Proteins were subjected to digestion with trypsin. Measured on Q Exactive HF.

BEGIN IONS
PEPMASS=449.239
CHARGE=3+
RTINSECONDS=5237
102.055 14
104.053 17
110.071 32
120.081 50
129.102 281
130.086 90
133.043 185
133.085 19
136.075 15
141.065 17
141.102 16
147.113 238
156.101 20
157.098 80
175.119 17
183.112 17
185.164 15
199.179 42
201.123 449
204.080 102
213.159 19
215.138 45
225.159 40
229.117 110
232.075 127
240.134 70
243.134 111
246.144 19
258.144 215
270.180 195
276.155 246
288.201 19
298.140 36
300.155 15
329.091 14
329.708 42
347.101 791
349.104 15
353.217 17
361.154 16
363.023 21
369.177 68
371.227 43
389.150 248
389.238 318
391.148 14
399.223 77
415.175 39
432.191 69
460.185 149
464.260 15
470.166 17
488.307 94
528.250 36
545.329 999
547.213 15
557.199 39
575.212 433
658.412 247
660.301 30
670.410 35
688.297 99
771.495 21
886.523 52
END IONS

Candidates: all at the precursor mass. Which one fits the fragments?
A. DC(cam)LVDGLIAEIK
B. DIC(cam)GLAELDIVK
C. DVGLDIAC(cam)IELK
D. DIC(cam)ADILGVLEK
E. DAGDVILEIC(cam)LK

It is D, DIC(cam)ADILGVLEK. Matched fragment ions of the b and y series: 3 for A, 3 for B, 2 for C, 14 for D and 1 for E.

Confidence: 0.99
Interpreted peaks: 147.113 is y1+, 276.155 is y2+, 389.238 is y3+, 488.307 is y4+, 545.329 is y5+, 658.412 is y6+, 329.708 is y6++, 771.495 is y7+, 886.523 is y8+, 229.117 is b2+, 389.150 is b3+, 460.185 is b4+, 575.212 is b5+, 688.297 is b6+, 129.102 is y1-H2O+, 130.086 is y1-NH3+, 258.144 is y2-H2O+, 371.227 is y3-H2O+, 557.199 is b5-H2O+, 201.123 is a2+, 361.154 is a3+, 432.191 is a4+, 660.301 is a6+, 157.098 is internal GV, 185.164 is internal VL-CO, 204.080 is internal C(cam)A-CO, 213.159 is internal VL, 215.138 is internal LE-CO, 232.075 is internal C(cam)A, 243.134 is internal LE, 270.180 is internal LGV, 300.155 is internal ADI, 347.101 is internal C(cam)AD, 399.223 is internal DILG, 102.055 is immonium E, 133.043 is immonium C(cam)